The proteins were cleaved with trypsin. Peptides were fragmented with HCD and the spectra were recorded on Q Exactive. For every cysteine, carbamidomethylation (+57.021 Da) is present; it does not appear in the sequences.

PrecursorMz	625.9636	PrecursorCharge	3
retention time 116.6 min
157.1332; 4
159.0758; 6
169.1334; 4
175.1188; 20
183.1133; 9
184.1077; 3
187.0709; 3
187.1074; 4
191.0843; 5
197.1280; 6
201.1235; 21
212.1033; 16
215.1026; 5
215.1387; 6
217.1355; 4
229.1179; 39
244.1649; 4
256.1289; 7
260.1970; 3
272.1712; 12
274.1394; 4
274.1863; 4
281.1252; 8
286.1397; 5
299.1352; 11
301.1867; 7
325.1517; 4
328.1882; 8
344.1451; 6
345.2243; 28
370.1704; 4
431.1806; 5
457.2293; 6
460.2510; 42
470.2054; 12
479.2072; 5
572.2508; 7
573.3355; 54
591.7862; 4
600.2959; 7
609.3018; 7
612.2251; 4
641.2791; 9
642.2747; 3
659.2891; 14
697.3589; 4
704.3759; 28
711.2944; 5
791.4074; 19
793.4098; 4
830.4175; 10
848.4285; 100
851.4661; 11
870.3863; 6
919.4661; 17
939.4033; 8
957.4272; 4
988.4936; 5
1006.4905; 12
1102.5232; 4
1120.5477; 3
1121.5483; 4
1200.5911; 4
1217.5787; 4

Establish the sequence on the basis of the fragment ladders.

The precursor, m/z 625.9636 with charge state 3+, has neutral mass 1874.869 Da.

From a start of water plus a proton (19.018), the y ions read from the C-terminal end:
y1 175.1188: +156.1010 = R
y2 274.1863: +99.0675 = V
y3 345.2243: +71.0380 = A
y4 460.2510: +115.0267 = D
y5 573.3355: +113.0845 = L/I
y6 704.3759: +131.0404 = M
y7 791.4074: +87.0315 = S
y8 848.4285: +57.0211 = G
y9 919.4661: +71.0376 = A
y10 1006.4905: +87.0244 = S
y11 1120.5477: +114.0572 = N
Taking the last y ion from MH+ leaves 755.33 = a stretch of undetermined residues

Here is the b series, read from the N-terminus and starting from a proton (1.007):
b2 229.1179: +228.1106 = a gap (could be D + L/I, or E + V, or M + P, in either order)
b3 328.1882: +99.0703 = V
b4 457.2293: +129.0411 = E
b5 572.2508: +115.0215 = D
b6 659.2891: +87.0383 = S
b8 870.3863: +211.0972 = a gap (could be N + P, in either order)

b 659.2891 plus y 1120.5477 differs from the neutral mass plus two protons by 97.05 = P

Putting the steps together: (228.1106 Da)VEDSPNSAGSMLDAVR. This is not a full sequence. Any L could be I.

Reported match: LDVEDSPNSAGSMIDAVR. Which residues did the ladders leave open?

Gap 228.1106 -> LD (228.111)
Whole peptide: calculated 1874.868 Da, measured 1874.869.

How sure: near certain, 99%
Ion assignments: 175.1188: y_1 +R; 274.1863: y_2 +V; 345.2243: y_3 +A; 460.2510: y_4 +D; 573.3355: y_5 +I; 704.3759: y_6 +M; 791.4074: y_7 +S; 848.4285: y_8 +G; 919.4661: y_9 +A; 1006.4905: y_10 +S; 1120.5477: y_11 +N; 609.3018: y_12²⁺ +P; 229.1179: b_2 +LD; 328.1882: b_3 +V; 457.2293: b_4 +E; 572.2508: b_5 +D; 659.2891: b_6 +S; 870.3863: b_8 +PN; 830.4175: y_8-H2O; 988.4936: y_10-H2O; 1102.5232: y_11-H2O; 600.2959: y_12-H2O²⁺; 641.2791: b_6-H2O; 939.4033: b_9-H2O; 201.1235: a_2; 159.0758: internal SA; 184.1077: internal PN-CO; 187.0709: internal DA; 187.1074: internal DV-CO; 212.1033: internal PN; 215.1026: internal DV; 281.1252: internal SPN-H2O; 286.1397: internal DAV; 299.1352: internal SPN; 344.1451: internal DVE; 370.1704: internal PNSA; 1121.5483: y_11 iso1